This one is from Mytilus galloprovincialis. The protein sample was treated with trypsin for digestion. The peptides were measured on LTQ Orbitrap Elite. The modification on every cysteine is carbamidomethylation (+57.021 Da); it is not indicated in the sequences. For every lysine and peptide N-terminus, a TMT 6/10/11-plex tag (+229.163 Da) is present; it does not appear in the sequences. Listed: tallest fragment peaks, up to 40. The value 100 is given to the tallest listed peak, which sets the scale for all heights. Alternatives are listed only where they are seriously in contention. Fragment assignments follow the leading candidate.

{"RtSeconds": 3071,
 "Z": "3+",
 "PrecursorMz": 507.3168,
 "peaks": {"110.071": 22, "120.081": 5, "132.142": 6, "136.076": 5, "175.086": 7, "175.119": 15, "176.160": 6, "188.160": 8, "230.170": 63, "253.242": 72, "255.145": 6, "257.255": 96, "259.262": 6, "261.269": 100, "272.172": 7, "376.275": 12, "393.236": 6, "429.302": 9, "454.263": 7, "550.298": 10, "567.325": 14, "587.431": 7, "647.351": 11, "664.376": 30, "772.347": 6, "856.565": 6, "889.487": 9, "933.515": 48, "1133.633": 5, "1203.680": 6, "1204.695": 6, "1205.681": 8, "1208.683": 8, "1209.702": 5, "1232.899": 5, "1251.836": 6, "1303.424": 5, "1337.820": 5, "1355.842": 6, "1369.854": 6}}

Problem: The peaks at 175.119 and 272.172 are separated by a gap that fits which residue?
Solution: The difference is 97.053, which corresponds to proline (P), residue mass 97.053.

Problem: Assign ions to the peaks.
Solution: 175.119 (y1), 230.170 (cleaved tag), 255.145 (y2-NH3), 272.172 (y2), 550.298 (y5-NH3), 567.325 (y5), 587.431 (b1), 647.351 (y6-NH3), 664.376 (y6), 856.565 (b4), 933.515 (y9)

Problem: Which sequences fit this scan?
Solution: KPATPPPTPR [99%]

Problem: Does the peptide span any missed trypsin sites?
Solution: None.

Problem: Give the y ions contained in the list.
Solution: y1, y2, y5, y6 and y9.

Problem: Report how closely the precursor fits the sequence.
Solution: Computed m/z 507.3169, giving -0.1 ppm error.